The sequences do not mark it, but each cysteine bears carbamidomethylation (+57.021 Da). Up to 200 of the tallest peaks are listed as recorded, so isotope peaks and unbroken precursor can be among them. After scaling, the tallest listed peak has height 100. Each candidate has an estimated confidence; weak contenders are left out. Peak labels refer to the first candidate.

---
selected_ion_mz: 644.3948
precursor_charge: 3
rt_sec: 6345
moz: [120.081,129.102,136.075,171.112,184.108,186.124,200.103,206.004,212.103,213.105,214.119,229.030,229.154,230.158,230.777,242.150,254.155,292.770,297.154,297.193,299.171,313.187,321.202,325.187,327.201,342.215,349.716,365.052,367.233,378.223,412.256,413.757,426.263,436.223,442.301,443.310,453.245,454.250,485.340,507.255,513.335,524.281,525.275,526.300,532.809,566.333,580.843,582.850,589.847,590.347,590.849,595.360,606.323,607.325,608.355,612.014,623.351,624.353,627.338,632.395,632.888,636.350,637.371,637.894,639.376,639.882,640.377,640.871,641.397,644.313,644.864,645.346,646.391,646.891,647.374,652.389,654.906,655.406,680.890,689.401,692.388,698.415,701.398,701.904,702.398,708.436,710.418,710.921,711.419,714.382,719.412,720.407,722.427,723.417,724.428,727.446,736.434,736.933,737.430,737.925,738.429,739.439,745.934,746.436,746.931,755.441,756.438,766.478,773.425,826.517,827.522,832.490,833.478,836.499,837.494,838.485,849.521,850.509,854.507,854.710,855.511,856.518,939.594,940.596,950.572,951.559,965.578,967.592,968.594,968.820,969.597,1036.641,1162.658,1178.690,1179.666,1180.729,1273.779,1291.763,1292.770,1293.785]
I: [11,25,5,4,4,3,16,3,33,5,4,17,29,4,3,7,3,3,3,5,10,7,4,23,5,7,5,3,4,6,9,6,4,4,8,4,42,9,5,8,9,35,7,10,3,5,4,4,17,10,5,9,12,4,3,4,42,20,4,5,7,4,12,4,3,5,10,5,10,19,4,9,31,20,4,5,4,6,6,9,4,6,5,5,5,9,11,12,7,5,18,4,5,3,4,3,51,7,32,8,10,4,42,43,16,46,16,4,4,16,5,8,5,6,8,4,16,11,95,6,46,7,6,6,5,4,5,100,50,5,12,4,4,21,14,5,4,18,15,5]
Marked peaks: 214.119 -> GGV internal, 229.154 -> y2, 230.158 -> y2 isotope, 299.171 -> QAV internal, 313.187 -> IAQ internal, 321.202 -> b6++, 325.187 -> LPN internal, 327.201 -> GGVL internal, 349.716 -> b7++, 367.233 -> GVLP internal, 378.223 -> b8++, 412.256 -> IQAV internal, 442.301 -> b4, 453.245 -> PNIQ internal, 454.250 -> PNIQ internal isotope, 485.340 -> a5, 513.335 -> b5, 524.281 -> PNIQA internal, 580.843 -> b12-H2O++, 589.847 -> b12++, 590.347 -> b12++ isotope, 590.849 -> b12++ 2nd isotope, 623.351 -> PNIQAV internal, 624.353 -> PNIQAV internal isotope, 641.397 -> b6, 646.391 -> b13++, 646.891 -> b13++ isotope, 698.415 -> b7, 710.418 -> b14++, 710.921 -> b14++ isotope, 711.419 -> b14++ 2nd isotope, 727.446 -> a8, 745.934 -> b15++, 746.436 -> b15++ isotope, 755.441 -> b8, 756.438 -> b8 isotope, 826.517 -> a9, 827.522 -> a9 isotope, 836.499 -> b9-H2O, 850.509 -> y8-NH3, 854.507 -> b9, 855.511 -> b9 isotope, 856.518 -> b9 2nd isotope, 939.594 -> a10, 940.596 -> a10 isotope, 950.572 -> b10-NH3, 967.592 -> b10, 968.594 -> b10 isotope, 969.597 -> b10 2nd isotope, 1178.690 -> b12, 1291.763 -> b13, 1292.770 -> b13 isotope
Top hit: KVTIAQGGVLPNIQAVLLP (confidence 0.99)
Formula: C89H155N23O24 | Calculated mass: 1930.1615 Da | Precursor mass error: +0.5 ppm | Bond coverage: 12 of 18 | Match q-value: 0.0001 | Neutral mass: 1930.163 Da

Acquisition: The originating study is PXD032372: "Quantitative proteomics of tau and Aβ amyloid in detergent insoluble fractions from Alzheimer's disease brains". In terms of species, the sample is from Homo sapiens. Proteins were subjected to digestion with Lys-N. Fragmentation: HCD; instrument: Orbitrap Eclipse.